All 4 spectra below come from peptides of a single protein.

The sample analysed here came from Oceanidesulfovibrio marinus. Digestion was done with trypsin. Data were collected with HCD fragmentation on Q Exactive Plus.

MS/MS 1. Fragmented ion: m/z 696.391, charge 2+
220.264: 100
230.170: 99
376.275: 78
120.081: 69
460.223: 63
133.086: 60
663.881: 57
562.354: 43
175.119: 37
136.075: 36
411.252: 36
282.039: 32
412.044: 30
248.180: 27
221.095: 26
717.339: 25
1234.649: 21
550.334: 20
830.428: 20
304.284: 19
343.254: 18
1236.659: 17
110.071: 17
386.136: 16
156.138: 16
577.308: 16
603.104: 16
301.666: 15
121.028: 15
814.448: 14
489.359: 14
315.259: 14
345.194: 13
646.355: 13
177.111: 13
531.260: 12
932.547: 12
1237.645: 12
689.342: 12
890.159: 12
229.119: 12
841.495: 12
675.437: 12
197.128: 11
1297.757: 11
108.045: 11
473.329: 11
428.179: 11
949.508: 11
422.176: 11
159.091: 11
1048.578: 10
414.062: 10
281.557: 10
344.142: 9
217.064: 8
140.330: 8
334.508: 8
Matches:
* (+229.16)-DDAWIWK(+229.16): very strong
Peak labels: 159.091 (W immonium); 230.170 (cleaved tag); 345.194 (b1); 376.275 (y1); 460.223 (b2); 531.260 (b3); 562.354 (y2); 675.437 (y3); 689.342 (a4); 717.339 (b4); 830.428 (b5); 932.547 (y5)

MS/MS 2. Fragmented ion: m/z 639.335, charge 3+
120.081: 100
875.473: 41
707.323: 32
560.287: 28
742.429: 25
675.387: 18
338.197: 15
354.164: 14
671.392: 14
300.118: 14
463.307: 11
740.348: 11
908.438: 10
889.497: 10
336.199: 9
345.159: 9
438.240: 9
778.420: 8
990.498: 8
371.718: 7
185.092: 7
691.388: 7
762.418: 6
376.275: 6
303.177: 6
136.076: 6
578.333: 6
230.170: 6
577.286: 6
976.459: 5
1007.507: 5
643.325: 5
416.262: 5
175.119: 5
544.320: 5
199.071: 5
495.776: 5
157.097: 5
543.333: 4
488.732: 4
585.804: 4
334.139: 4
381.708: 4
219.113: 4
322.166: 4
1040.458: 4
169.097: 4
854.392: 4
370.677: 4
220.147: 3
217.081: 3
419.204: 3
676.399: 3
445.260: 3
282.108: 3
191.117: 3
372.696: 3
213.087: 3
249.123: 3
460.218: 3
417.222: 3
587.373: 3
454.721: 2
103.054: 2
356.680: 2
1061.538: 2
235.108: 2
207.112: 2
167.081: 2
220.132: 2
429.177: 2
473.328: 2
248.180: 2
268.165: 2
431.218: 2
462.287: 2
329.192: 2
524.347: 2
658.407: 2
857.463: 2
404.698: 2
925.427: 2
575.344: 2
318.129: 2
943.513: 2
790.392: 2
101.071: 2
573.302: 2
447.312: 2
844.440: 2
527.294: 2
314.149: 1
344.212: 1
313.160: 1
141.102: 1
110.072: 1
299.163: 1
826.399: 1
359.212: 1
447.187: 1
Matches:
* (+229.16)-EM(+15.99)AYPAVFSPDSK(+229.16): very strong
Peak labels: 120.081 (F immonium); 136.076 (Y immonium); 230.170 (cleaved tag); 268.165 (int(PAV)); 282.108 (int(SPD-H2O)); 300.118 (int(SPD)); 329.192 (y4-H2O++); 338.197 (y4++); 359.212 (b1); 376.275 (y1); 447.187 (int(FSPD)); 463.307 (y2); 495.776 (y7-H2O++); 577.286 (b3); 578.333 (y3); 675.387 (y4); 740.348 (b4); 762.418 (y5); 844.440 (b6-CH4SO); 908.438 (b6); 943.513 (b7-CH4SO); 1007.507 (b7)

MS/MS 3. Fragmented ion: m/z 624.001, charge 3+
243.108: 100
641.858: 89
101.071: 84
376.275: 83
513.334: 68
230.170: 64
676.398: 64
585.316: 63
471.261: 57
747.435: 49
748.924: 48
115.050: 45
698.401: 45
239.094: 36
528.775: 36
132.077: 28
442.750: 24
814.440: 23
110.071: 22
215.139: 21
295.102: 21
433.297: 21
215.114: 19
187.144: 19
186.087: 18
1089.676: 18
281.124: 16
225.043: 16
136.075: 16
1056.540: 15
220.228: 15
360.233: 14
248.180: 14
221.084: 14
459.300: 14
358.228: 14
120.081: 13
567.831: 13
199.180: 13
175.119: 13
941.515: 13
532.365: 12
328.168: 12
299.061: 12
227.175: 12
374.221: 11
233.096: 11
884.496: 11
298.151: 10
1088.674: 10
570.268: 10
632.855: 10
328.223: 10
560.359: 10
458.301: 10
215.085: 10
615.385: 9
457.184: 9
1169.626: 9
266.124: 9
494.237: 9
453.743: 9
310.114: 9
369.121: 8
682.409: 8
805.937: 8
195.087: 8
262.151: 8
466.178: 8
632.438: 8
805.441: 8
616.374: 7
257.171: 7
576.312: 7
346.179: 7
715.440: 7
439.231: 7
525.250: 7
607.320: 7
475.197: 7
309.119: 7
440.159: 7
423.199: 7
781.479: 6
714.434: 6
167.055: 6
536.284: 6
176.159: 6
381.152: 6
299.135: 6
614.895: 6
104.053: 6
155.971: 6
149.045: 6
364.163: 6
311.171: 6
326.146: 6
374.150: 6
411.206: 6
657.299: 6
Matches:
* GGQMTIILDGHAYHK(+229.16): very strong
Peak labels: 101.071 (Q immonium); 104.053 (M immonium); 110.071 (H immonium); 115.050 (b2); 136.075 (Y immonium); 186.087 (int(GQ)); 187.144 (int(TI-CO)); 195.087 (int(GH)); 199.180 (int(II-CO)); 215.085 (int(MT-H2O)); 215.114 (a3); 215.139 (int(TI)); 227.175 (int(II)); 230.170 (cleaved tag); 233.096 (int(MT)); 243.108 (b3); 257.171 (y2++); 266.124 (int(GHA)); 310.114 (int(DGH)); 328.168 (int(MTI-H2O)); 328.223 (int(TII)); 346.179 (int(MTI)); 374.150 (b4); 374.221 (y4++); 376.275 (y1); 381.152 (int(DGHA)); 423.199 (int(LDGH)); 442.750 (y5++); 457.184 (b5-H2O); 471.261 (y6++); 475.197 (b5); 513.334 (y2); 528.775 (y7++); 570.268 (b6-H2O); 576.312 (y8-H2O++); 585.316 (y8++); 632.855 (y9-H2O++); 641.858 (y9++); 676.398 (y3); 698.401 (y10++); 747.435 (y4); 748.924 (y11++); 805.441 (y12-H2O++); 805.937 (y12-NH3++); 884.496 (y5); 941.515 (y6); 1056.540 (y7); 1169.626 (y8)

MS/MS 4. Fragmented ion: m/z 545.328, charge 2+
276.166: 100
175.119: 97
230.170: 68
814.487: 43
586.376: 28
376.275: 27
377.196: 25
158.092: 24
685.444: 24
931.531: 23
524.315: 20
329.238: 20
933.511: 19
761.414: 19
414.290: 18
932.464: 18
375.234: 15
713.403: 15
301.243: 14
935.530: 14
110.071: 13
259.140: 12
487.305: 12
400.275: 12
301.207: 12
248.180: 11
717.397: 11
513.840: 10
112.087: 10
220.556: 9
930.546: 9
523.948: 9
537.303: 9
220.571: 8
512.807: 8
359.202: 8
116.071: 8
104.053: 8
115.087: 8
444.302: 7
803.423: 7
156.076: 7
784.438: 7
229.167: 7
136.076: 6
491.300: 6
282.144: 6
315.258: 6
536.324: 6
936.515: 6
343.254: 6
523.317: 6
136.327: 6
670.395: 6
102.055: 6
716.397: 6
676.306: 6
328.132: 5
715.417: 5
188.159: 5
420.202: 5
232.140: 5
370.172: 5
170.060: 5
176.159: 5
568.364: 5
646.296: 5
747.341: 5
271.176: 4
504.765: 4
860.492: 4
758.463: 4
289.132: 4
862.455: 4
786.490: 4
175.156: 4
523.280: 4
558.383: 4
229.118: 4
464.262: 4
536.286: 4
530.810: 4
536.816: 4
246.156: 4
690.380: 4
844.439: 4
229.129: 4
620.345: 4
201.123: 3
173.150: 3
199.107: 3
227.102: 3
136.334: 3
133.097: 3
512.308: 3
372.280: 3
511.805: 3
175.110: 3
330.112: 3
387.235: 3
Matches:
* (+229.16)-VASVVQ(+0.98)TR: very strong
Peak labels: 112.087 (R-NH3 immonium); 158.092 (y1-NH3); 175.119 (y1); 230.170 (cleaved tag); 259.140 (y2-NH3); 276.166 (y2); 301.243 (a1); 329.238 (b1); 372.280 (a2); 400.275 (b2); 487.305 (b3); 536.324 (precursor-H2O++); 536.816 (precursor-NH3++); 558.383 (a4); 568.364 (b4-H2O); 586.376 (b4); 685.444 (b5); 690.380 (y6); 761.414 (y7); 786.490 (a6); 814.487 (b6)

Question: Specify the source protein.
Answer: WD40 repeat domain-containing protein (DQK91_09075, A0A6P1ZGB4).

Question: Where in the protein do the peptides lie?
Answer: VASVVQTR (158-165), DDAWIWK (262-268), EMAYPAVFSPDSK (350-362), GGQMTIILDGHAYHK (372-386).

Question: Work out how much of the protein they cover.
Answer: Covered: 43 of 423 residues = 10%.